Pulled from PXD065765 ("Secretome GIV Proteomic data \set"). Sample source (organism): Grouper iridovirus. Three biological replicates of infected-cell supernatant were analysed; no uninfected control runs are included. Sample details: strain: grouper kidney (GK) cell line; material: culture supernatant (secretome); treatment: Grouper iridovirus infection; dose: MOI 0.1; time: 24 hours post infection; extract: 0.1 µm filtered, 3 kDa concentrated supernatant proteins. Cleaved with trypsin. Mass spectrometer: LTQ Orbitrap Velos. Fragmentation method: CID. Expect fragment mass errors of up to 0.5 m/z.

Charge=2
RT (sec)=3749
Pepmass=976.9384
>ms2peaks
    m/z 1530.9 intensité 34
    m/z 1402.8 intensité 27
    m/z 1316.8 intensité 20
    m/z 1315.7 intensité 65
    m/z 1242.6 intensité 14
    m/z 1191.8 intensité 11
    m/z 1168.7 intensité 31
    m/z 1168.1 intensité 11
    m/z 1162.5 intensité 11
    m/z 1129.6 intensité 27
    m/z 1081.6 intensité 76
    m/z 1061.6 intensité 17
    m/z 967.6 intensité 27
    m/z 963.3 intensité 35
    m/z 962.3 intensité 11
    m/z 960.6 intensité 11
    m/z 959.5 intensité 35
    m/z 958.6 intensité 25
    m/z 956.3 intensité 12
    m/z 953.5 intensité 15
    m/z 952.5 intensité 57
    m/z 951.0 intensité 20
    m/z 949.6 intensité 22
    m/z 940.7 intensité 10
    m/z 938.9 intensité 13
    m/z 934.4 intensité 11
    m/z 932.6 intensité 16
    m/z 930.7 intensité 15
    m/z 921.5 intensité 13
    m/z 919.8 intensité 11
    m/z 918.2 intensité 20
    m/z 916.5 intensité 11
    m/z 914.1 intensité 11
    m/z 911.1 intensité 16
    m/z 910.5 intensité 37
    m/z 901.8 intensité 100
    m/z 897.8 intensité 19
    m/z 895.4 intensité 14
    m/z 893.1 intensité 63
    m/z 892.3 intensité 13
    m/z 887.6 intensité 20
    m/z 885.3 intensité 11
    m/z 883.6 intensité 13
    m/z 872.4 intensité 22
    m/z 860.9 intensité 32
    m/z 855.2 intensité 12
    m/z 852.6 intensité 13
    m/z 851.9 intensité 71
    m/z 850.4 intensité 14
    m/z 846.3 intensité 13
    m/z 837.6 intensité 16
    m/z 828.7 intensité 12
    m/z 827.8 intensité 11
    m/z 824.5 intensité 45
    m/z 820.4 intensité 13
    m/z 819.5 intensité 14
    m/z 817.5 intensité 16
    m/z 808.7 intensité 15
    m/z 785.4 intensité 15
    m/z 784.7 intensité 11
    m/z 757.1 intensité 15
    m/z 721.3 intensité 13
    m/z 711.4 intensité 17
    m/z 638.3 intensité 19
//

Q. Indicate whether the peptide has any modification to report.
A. No, there is none to report.

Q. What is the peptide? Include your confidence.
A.
1. YVREYLQESFSQCSVD (99%)

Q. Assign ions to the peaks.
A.
* 638.3 = y6+
* 711.4 = b5+
* 785.4 = y7+
* 824.5 = b6+
* 860.9 = b14++
* 872.4 = y8+
* 910.5 = b15++
* 952.5 = b7+
* 953.5 = b7+ 13C
* 1081.6 = b8+
* 1129.6 = y10+
* 1168.7 = b9+
* 1242.6 = y11+
* 1315.7 = b10+
* 1316.8 = b10+ 13C
* 1402.8 = b11+
* 1530.9 = b12+

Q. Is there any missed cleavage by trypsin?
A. Yes, 1: after R3.

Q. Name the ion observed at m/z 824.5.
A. That peak, m/z 824.5, is b6+: the first 6 residues (YVREYL), charge 1+.

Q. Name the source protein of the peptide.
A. Ig-like domain-containing protein (GIV14, Q5GAK2), residues 339 to 354.